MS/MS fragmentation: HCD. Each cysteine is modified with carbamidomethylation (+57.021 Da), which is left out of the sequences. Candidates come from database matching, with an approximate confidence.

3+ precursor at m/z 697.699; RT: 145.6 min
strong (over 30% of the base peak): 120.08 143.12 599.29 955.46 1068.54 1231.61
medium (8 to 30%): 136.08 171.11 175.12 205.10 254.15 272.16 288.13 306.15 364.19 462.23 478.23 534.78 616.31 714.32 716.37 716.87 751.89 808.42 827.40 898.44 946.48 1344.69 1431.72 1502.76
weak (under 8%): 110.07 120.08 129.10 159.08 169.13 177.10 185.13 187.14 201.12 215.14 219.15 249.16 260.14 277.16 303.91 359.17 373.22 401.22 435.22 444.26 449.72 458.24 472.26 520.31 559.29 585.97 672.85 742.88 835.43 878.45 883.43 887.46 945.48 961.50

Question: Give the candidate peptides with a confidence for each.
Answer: AVFGTLASLYLGALDHTADR (0.99)

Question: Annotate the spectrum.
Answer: 175.12 y_1 +R, 462.23 y_4 +TAD, 599.29 y_5 +H, 714.32 y_6 +D, 827.40 y_7 +L, 898.44 y_8 +A, 449.72 y_8++, 955.46 y_9 +G, 478.23 y_9++, 1068.54 y_10 +L, 534.78 y_10++, 1231.61 y_11 +Y, 616.31 y_11++, 1344.69 y_12 +L, 672.85 y_12++, 1431.72 y_13 +S, 716.37 y_13++, 1502.76 y_14 +A, 751.89 y_14++, 808.42 y_15++ +L, 887.46 y_17++ +GT, 171.11 b_2 +AV, 742.88 y_14-H2O++, 878.45 y_17-H2O++, 458.24 b_5-H2O, 143.12 a_2, 159.08 int(GT), 177.10 int(FG-CO), 185.13 int(LA), 187.14 int(TL-CO), 201.12 int(SL), 205.10 int(FG), 215.14 int(TL), 249.16 int(LY-CO), 254.15 int(GTL-H2O), 272.16 int(GTL), 277.16 int(LY), 288.13 int(FGT-H2O), 306.15 int(FGT), 364.19 int(SLY), 435.22 int(ASLY), 110.07 imm. H, 120.08 imm. F, 136.08 imm. Y, 716.87 y_13++ isotope